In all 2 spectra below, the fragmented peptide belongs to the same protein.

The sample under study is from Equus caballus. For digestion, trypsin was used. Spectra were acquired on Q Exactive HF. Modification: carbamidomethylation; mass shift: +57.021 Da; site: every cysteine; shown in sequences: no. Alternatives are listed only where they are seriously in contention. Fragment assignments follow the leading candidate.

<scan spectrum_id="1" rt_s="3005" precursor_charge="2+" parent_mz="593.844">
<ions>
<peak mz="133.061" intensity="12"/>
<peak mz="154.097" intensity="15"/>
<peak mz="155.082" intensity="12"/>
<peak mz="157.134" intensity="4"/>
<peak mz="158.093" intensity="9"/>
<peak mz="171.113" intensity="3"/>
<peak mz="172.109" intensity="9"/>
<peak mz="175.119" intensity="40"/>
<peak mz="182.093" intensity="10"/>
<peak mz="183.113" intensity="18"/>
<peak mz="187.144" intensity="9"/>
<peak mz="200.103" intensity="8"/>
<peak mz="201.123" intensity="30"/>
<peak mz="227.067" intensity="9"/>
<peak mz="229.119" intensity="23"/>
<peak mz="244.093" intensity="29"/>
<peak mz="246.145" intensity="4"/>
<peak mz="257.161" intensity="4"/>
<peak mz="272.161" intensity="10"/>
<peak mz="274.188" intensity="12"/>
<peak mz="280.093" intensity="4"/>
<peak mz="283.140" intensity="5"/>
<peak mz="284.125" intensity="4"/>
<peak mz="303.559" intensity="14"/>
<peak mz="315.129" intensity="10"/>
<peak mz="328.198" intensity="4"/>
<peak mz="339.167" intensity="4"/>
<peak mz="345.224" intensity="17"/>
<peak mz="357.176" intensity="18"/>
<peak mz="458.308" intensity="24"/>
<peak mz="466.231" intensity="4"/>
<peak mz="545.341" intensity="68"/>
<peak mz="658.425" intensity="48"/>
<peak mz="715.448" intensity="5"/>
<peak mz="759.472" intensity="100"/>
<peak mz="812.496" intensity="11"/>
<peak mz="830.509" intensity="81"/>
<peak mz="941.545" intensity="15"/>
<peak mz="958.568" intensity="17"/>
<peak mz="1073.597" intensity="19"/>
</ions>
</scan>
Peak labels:
175.119: y1 +R
274.188: y2 +V
345.224: y3 +A
458.308: y4 +L
545.341: y5 +S
658.425: y6 +L
759.472: y7 +T
830.509: y8 +A
958.568: y9 +Q
1073.597: y10 +D
229.119: b2 +LD
357.176: b3 +Q
158.093: y1-NH3
257.161: y2-NH3
328.198: y3-NH3
812.496: y8-H2O
941.545: y9-NH3
339.167: b3-H2O
201.123: a2
171.113: AV internal
172.109: QA-CO internal
200.103: QA internal
244.093: DQ internal
272.161: SLA internal
315.129: DQA internal
Call: LDQATLSLAVR
Reliability: 0.99

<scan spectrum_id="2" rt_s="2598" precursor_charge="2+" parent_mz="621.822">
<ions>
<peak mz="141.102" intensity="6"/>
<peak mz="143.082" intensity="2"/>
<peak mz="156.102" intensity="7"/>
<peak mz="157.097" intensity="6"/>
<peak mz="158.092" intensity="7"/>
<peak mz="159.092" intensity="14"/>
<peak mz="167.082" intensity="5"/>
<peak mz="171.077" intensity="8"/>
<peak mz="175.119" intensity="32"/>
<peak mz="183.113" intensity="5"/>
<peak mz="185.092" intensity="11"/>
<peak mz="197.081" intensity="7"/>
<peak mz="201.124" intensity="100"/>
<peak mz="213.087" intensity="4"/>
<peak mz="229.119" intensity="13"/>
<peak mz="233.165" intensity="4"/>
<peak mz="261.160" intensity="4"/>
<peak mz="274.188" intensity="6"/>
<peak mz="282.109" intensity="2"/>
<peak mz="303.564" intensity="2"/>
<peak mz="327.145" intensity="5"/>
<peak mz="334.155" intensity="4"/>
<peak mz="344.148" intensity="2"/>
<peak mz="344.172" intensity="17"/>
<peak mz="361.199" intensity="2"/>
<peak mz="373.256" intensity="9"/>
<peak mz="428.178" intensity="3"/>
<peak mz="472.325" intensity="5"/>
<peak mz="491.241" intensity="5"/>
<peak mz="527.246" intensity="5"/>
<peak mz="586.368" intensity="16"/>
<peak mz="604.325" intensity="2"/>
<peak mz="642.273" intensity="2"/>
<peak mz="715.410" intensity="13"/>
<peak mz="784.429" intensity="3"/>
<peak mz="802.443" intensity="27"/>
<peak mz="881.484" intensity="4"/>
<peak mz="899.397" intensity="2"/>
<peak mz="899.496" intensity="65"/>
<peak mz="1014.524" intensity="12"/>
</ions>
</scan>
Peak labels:
175.119: y1 +R
274.188: y2 +V
373.256: y3 +V
472.325: y4 +V
586.368: y5 +N
715.410: y6 +E
802.443: y7 +S
899.496: y8 +P
1014.524: y9 +D
229.119: b2 +DI
344.148: b3 +D
158.092: y1-NH3
784.429: y7-H2O
881.484: y8-H2O
201.124: a2
157.097: PS-CO internal
167.082: PS-H2O internal
185.092: PS internal
213.087: DP internal
428.178: PSEN internal
527.246: PSENV internal
Call: DIDPSENVVVR
Reliability: 0.99

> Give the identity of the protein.
Phosphate regulating endopeptidase X-linked (PHEX, F6ZQA0).

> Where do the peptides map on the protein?
LDQATLSLAVR (222-232), DIDPSENVVVR (332-342).

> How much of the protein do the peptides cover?
The sequence coverage is 22 of 749 residues, equal to 3%.